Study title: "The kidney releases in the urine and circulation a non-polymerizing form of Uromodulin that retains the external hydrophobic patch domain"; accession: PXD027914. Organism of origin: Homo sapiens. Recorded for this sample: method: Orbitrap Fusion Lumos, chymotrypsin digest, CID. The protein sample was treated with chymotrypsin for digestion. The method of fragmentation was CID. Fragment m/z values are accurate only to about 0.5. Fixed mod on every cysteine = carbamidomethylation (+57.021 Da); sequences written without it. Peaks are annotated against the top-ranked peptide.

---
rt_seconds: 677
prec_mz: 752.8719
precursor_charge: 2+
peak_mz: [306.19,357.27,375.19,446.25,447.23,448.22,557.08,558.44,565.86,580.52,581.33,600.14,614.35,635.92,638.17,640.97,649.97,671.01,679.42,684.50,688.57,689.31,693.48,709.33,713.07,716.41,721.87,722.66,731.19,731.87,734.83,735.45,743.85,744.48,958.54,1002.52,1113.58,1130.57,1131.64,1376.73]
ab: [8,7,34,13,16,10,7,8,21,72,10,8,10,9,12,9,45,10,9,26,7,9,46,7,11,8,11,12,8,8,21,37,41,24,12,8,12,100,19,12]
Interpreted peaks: y4-H2O at 357.27 | y4 at 375.19 | y5 at 446.25 | b12 2+ at 565.86 | b13 2+ at 614.35 | b14 2+ at 649.97 | y15 2+ at 689.31 | b15 2+ at 693.48 | b7 at 716.41 | prec-H2O 2+ at 743.85 | b10 at 958.54 | b12-NH3 at 1113.58 | b12 at 1130.57 | b12 M+1 at 1131.64 | y15 at 1376.73
Likeliest peptide: KGGTSREGGQTAPAST
Certainty: very strong, 99%
Modified residues: none | Molecular formula: C59H101N21O25 | Monoisotopic mass: 1503.7277 Da | Matched intensity: 52% | Cleavages seen: 8 of 15 | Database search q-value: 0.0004 | Source protein: Gelsolin (GSN, P06396) | Location: 548-563 | Precursor neutral mass: 1503.729 Da | Order not fixed by the main ion series: G2-E7, G8-Q10